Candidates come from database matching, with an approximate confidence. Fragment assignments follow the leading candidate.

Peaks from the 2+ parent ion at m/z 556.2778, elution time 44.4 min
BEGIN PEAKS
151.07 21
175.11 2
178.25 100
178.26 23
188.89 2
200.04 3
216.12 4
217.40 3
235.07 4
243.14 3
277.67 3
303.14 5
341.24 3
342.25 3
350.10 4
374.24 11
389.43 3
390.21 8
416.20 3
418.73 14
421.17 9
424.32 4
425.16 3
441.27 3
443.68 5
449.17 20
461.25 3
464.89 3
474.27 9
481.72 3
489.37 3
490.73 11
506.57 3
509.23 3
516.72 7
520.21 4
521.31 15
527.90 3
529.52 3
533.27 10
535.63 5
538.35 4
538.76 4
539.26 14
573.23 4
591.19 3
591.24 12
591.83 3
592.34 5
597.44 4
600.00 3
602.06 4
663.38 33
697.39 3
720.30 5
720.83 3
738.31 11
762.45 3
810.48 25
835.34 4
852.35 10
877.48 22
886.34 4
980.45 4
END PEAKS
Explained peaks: {"374.24": "y3 +NKI", "521.31": "y4 +F", "592.34": "y5 +A", "663.38": "y6 +A", "762.45": "y7 +V", "877.48": "y8 +D", "235.07": "b2 +SM(ox)", "350.10": "b3 +D", "449.17": "b4 +V", "520.21": "b5 +A", "591.24": "b6 +A", "738.31": "b7 +F", "852.35": "b8 +N", "980.45": "b9 +K", "490.73": "b9++", "573.23": "b6-H2O", "720.30": "b7-H2O", "481.72": "b9-H2O++", "421.17": "a4", "390.21": "int. FNK"}
Peptide call: SM(ox)DVAAFNKI (confidence 99%)
PTMs: oxidation on M2; Theoretical neutral mass: 1110.5379 Da; Share of listed intensity explained: 37%; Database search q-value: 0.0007; Species: Homo sapiens; Neutral mass: 1110.541 Da

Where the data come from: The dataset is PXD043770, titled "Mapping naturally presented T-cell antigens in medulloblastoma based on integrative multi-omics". The sample comes from Homo sapiens. Sample conditions: material: brain tumor tissue; clinical group: medulloblastoma; extract: HLA class I immunoprecipitation (W6/32). The analysis was done without digesting the sample with a protease. Acquisition details: instrument Orbitrap Fusion Lumos, fragmentation CID.